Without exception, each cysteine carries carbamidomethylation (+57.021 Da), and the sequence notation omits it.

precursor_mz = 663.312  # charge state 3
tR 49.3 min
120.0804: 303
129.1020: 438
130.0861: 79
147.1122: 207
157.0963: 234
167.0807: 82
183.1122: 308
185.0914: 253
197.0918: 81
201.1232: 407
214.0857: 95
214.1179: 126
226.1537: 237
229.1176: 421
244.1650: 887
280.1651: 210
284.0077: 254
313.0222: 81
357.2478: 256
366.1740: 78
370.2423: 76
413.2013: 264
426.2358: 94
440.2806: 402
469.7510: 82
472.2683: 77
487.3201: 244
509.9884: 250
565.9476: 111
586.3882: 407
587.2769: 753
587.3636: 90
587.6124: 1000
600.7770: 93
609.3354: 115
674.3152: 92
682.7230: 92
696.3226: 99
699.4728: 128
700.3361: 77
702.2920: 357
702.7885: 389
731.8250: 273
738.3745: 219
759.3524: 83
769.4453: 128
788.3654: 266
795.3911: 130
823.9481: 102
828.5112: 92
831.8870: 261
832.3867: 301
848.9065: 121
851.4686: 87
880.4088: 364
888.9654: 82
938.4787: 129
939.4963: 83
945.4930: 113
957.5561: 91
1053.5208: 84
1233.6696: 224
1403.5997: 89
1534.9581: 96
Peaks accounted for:
587.6124 → y15^3 13C
244.1650 → y2
587.2769 → y15^3
129.1020 → y1-H2O
229.1176 → b2
201.1232 → a2
880.4088 → y15^2
120.0804 → Imm-F
832.3867 → y14^2 13C
731.8250 → y12^2
788.3654 → y13^2
413.2013 → b4
831.8870 → y14^2
357.2478 → y3
226.1537 → y2-H2O
738.3745 → y6
147.1122 → y1
938.4787 → y8
609.3354 → y5
426.2358 → y7^2
600.7770 → y10^2
674.3152 → y11^2
851.4686 → y7
1053.5208 → y9
469.7510 → y8^2
130.0861 → y1-NH3
366.1740 → int HDI
472.2683 → y4
Leading candidate: LDPSLDFM[Oxidation]DSLEHDIPK
Confidence: near certain
Also possible: none close
PTMs: oxidation on M8 | Molecular formula: C87H134N20O31S | Explained intensity: 57% | Protein's organism: Homo sapiens | Neutral mass: 1986.914 Da
Probable co-eluting peptide: VNEGEKVFEEEIVVQIK, 3+, precursor 663.69. Ions: b2 214.1179, y4 487.3201, y5 586.3882, y6 699.4728, y7 828.5112, y8 957.5561, y10 1233.6696

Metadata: The sample was prepared from Homo sapiens. How were the ions fragmented? By HCD.